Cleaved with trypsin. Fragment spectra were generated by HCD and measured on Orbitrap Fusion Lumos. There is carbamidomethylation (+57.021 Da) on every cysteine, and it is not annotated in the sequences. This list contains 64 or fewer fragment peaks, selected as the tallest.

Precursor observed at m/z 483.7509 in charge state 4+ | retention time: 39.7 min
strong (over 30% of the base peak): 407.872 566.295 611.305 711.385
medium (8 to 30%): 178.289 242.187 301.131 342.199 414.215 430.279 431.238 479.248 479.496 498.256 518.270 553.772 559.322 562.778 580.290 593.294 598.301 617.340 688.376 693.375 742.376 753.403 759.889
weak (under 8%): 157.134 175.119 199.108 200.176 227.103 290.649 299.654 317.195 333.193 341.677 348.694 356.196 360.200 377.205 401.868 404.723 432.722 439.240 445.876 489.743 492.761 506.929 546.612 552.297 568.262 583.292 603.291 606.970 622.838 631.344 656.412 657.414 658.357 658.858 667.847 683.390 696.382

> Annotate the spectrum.
175.12 y1 +R
317.20 y3 +AA
430.28 y4 +I
559.32 y5 +E
696.38 y6 +H
348.69 y6^2+
753.40 y7 +G
377.21 y7^2+
498.26 y9^2+ +NQ
562.78 y10^2+ +E
611.31 y11^2+ +P
407.87 y11^3+
667.85 y12^2+ +L
759.89 y14^2+ +PS
506.93 y14^3+
606.97 y16^3+ +YH
414.22 b3 +LYH
598.30 b5 +PS
299.65 b5^2+
711.39 b6 +L
356.20 b6^2+
404.72 b7^2+ +P
432.72 y8-NH3^2+
489.74 y9-NH3^2+
553.77 y10-H2O^2+
580.29 b5-H2O
290.65 b5-H2O^2+
693.38 b6-H2O
683.39 a6
479.25 p-H2O^4+
479.50 p-NH3^4+
199.11 internal-PE-CO
227.10 internal-PE
301.13 internal-YH

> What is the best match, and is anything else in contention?
LYHPSLPENQGHEIAAR
ID confidence: high, 99%

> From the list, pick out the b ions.
b3, b5, b6 and b7.